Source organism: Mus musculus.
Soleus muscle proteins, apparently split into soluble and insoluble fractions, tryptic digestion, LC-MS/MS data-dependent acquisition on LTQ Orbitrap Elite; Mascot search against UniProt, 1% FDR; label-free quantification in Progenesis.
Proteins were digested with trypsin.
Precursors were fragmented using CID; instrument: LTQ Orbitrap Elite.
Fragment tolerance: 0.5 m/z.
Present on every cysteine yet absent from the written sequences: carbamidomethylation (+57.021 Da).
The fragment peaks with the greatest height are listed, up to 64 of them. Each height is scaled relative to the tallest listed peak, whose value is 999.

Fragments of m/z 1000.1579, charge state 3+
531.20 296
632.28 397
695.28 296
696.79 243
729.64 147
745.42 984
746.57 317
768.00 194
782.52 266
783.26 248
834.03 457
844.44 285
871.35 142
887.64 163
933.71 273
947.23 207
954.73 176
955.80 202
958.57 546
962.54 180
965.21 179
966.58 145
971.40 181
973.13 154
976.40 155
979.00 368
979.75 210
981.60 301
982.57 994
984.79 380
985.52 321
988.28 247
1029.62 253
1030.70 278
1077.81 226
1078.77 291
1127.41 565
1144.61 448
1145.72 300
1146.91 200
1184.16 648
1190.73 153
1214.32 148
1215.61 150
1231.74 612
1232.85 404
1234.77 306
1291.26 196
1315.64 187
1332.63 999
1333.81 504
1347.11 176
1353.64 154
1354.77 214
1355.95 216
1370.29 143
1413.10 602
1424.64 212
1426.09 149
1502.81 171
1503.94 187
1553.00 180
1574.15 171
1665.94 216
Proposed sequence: IYKLN(+0.98)EDMACSVAGITSDANVLTNELR (75%); IYKLNEDMACSVAGITSDANVLTNELR as its M+1 isotope (5%)
Annotation, taking the likeliest candidate: 531.20: y4, 632.28: y5, 745.42: y6, 746.57: y6+i, 834.03: b15²⁺, 844.44: y7, 958.57: y8, 962.54: y26³⁺, 976.40: b18-H2O²⁺, 985.52: b18²⁺, 1029.62: y9, 1127.41: b21²⁺, 1144.61: y10, 1145.72: y10+i, 1184.16: b22²⁺, 1231.74: y11, 1232.85: y11+i, 1234.77: b23²⁺, 1315.64: y12-NH3, 1332.63: y12, 1333.81: y12+i, 1347.11: b25-H2O²⁺, 1413.10: b26²⁺, 1502.81: y14, 1503.94: y14+i